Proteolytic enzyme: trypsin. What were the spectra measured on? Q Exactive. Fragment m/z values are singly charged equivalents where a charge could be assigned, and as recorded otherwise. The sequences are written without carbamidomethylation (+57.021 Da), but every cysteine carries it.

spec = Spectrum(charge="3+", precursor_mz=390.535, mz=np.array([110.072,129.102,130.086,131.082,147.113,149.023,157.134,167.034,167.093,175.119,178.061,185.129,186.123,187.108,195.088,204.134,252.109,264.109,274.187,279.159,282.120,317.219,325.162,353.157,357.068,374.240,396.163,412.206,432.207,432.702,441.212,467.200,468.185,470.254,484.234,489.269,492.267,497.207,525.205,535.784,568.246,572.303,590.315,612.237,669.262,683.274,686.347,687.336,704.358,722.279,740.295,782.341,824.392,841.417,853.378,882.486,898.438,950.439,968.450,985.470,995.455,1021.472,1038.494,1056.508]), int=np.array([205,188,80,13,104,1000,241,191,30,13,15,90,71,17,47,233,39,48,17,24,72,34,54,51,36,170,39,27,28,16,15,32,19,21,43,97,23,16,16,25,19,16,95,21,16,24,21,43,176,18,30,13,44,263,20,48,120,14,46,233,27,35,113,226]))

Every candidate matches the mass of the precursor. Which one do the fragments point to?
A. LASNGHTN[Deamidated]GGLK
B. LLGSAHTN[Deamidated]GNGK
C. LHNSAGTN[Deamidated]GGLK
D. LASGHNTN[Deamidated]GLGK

Answer D: LASGHNTN[Deamidated]GLGK. The matched b and y ions number 10 for A, 3 for B, 7 for C and 13 for D.

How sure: firm
Assigned peaks:
- 110.072: H immonium
- 129.102: y1-H2O+
- 130.086: y1-NH3+
- 147.113: y1+
- 157.134: a2+
- 167.093: int(GH-CO)
- 185.129: b2+
- 186.123: y2-H2O+
- 187.108: y2-NH3+
- 195.088: int(GH)
- 204.134: y2+
- 252.109: int(HN)
- 264.109: int(SGH-H2O)
- 282.120: int(SGH)
- 317.219: y3+
- 353.157: int(HNT)
- 374.240: y4+
- 396.163: int(SGHN)
- 412.206: y8-H2O++
- 441.212: y9-NH3++
- 468.185: int(HNTN[Deamidated])
- 484.234: y10-H2O++
- 489.269: y5+
- 572.303: y6-H2O+
- 590.315: y6+
- 686.347: y7-H2O+
- 687.336: y7-NH3+
- 704.358: y7+
- 824.392: y8-NH3+
- 841.417: y8+
- 853.378: b9+
- 898.438: y9+
- 968.450: y10-NH3+
- 985.470: y10+
- 1038.494: y11-H2O+
- 1056.508: y11+